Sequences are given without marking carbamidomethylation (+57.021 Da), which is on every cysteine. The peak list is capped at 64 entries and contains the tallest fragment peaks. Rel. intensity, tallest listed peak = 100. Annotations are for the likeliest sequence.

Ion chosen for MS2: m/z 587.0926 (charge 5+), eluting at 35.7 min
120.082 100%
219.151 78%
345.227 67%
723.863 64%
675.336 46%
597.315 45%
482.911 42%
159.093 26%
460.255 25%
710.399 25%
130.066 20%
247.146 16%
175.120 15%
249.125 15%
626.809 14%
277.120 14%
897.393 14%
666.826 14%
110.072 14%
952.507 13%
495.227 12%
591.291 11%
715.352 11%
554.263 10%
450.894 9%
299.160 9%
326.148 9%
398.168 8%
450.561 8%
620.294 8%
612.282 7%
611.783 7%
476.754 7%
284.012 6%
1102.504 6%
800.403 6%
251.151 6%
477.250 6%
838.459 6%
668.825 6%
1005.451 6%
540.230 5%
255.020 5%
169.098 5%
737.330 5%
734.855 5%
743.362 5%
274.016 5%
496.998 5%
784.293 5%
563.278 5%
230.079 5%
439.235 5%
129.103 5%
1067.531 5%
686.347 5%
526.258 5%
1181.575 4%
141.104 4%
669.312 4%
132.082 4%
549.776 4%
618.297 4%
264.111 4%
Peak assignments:
175.120  y1
345.227  y3
460.255  y4
597.315  y5
299.160  y5++
710.399  y6
838.459  y7
952.507  y8
476.754  y8++
1067.531  y9
1181.575  y10
591.291  y10++
626.809  y11++
675.336  y12++
450.561  y12+++
723.863  y13++
482.911  y13+++
247.146  b2
800.403  b7
686.347  b11++
743.362  b12++
618.297  y11-NH3++
666.826  y12-NH3++
715.352  y13-NH3++
734.855  b12-NH3++
219.151  a2
141.104  int PA-CO
169.098  int PA
230.079  int ND
251.151  int HL
326.148  int STH
398.168  int PAND
439.235  int STHL
495.227  int PPAND
110.072  immonium H
120.082  immonium F
159.093  immonium W
450.894  y12+++ isotope
Top hit: FVSTHLDKQEWNPPANDNQLHDGLR - 0.99
Mods: none; Mass error: +7.0 ppm; Intensity explained: 80%; Bonds covered: 15 of 24; From protein: Biorientation of chromosomes in cell division protein 1-like 2 (BOD1L2, Q8IYS8); Residues: 79-103; Organism: Homo sapiens; Measured neutral mass: 2930.427 Da

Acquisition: Species: Homo sapiens. Fragment ions were generated by HCD.